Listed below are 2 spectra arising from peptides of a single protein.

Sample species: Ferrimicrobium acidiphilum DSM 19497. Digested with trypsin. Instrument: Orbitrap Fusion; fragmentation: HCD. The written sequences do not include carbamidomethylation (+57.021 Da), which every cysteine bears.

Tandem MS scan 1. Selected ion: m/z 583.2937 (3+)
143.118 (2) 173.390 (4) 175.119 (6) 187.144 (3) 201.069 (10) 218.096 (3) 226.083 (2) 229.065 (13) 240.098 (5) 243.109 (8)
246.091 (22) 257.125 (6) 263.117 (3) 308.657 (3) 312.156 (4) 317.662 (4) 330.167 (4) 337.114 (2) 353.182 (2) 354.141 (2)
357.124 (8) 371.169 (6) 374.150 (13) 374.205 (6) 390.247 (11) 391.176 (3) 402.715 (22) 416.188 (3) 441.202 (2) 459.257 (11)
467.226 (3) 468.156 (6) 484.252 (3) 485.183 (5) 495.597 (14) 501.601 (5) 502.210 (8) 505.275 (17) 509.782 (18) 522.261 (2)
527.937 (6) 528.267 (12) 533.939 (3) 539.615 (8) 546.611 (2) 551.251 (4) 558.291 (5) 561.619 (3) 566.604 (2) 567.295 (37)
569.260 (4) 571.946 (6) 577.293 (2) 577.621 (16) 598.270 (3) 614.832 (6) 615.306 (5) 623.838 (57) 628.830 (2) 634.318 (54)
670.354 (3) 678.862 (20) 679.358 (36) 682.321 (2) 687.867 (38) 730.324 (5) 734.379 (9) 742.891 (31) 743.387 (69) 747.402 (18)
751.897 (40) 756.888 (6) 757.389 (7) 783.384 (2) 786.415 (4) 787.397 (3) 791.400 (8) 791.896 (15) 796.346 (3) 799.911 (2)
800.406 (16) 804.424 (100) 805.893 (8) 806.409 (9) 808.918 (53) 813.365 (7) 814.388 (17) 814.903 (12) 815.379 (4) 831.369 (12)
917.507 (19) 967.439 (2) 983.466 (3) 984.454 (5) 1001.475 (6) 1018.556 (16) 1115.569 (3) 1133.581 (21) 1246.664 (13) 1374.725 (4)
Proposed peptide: MNQQLDTLGIEDSKR
Confidence: 99%
Peaks accounted for:
804.424,y7
743.387,y13-NH3^2
623.838,y11^2
634.318,y5
808.918,y14^2
751.897,y13^2
687.867,y12^2
567.295,y10^2
679.358,y12-NH3^2
742.891,y13-H2O^2
402.715,y7^2
246.091,b2
1133.581,y10
678.862,y12-H2O^2
917.507,y8
747.402,y6
509.782,y9^2
505.275,y4
800.406,y14-NH3^2
1018.556,y9
577.621,p-NH3^3
229.065,b2-NH3
374.150,b3
1246.664,y11
831.369,b7
459.257,y8^2
390.247,y3
502.210,b4
357.124,b3-NH3
539.615,y14^3
243.109,NQ internal
813.365,b7-H2O
374.205,y6^2
1001.475,b9
614.832,y11-H2O^2
257.125,QQ internal
175.119,y1
371.169,NQQ internal
984.454,b9-NH3
730.324,b6
501.601,y13^3
485.183,b4-NH3
558.291,y10-H2O^2
330.167,LDT internal
1374.725,y12
317.662,y5^2
312.156,LDT-H2O internal
786.415,y7-H2O
1115.569,y10-H2O
308.657,y5-H2O^2
484.252,NQQL internal
218.096,a2
787.397,y7-NH3
598.270,b5-NH3
983.466,b9-H2O
577.293,p-H2O^3
799.911,y14-H2O^2

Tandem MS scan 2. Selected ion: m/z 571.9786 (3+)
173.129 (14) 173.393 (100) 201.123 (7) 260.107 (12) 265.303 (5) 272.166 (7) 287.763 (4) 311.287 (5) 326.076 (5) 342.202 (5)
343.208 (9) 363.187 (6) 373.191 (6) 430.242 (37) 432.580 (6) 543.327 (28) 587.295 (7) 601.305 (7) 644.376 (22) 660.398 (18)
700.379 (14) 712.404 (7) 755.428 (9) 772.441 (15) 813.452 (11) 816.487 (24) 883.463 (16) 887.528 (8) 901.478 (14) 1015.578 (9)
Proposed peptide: MQIIDVIEQTISAPR
Confidence: 99%
Peaks accounted for:
430.242,y4
543.327,y5
644.376,y6
883.463,y8-H2O
772.441,y7
901.478,y8
700.379,b6
260.107,b2
813.452,b7
343.208,y3
601.305,b5
373.191,b3
342.202,IID internal
Probable co-eluting peptide: SIALAELGAAGVALLSEK (3+), giving b2 201.123, y3 363.187, y6 660.398, b8 755.428, y8 816.487, y9 887.528, y11 1015.578

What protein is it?
Polyribonucleotide nucleotidyltransferase (pnp, A0A0D8FYI0).

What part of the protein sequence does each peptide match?
MNQQLDTLGIEDSKR (382-396), MQIIDVIEQTISAPR (552-566).

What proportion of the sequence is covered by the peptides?
covered=30; length=768 residues; coverage=4%